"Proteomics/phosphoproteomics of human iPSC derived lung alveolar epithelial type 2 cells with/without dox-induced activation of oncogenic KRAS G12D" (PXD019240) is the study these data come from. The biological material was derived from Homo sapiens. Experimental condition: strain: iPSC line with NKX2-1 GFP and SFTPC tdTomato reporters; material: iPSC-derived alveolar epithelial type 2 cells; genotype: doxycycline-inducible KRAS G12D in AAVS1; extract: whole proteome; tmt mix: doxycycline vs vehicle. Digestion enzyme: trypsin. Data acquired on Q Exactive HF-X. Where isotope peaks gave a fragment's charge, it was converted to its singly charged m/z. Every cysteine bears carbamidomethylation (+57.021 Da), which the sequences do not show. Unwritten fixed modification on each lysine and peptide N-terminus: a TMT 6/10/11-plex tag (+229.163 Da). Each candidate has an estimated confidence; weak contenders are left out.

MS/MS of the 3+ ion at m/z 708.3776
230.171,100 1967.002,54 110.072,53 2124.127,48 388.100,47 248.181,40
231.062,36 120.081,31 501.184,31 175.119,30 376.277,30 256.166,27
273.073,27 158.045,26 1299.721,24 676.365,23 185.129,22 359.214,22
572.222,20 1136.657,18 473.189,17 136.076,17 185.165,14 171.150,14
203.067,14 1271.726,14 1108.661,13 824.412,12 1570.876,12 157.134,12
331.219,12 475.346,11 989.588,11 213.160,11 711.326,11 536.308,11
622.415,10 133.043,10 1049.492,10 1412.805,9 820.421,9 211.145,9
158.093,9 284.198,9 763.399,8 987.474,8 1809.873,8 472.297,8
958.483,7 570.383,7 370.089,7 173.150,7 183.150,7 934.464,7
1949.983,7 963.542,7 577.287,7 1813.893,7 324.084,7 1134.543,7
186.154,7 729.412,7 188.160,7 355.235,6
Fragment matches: 175.12 [y1], 711.33 [y6], 824.41 [y7], 987.47 [y8], 1134.54 [y9], 359.21 [b1], 472.30 [b2], 989.59 [b4], 1136.66 [b5], 1299.72 [b6], 1412.81 [b7], 1570.88 [b9], 158.09 [y1-NH3], 331.22 [a1], 1108.66 [a5], 1271.73 [a6], 120.08 [immonium F], 133.04 [immonium C(cam)], 136.08 [immonium Y], 230.17 [cleaved tag]
Candidate: ELCKFYITGFCAR
Confidence: 99%
PTMs: only the fixed ones
Formula: C91[13C]8H153N21[15N]2O24S2
Precursor mass error: +0.0 ppm
Bond coverage: 8 of 12
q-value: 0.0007
Order not shown by the fragments: C3-K4, T8-G9, F10-A12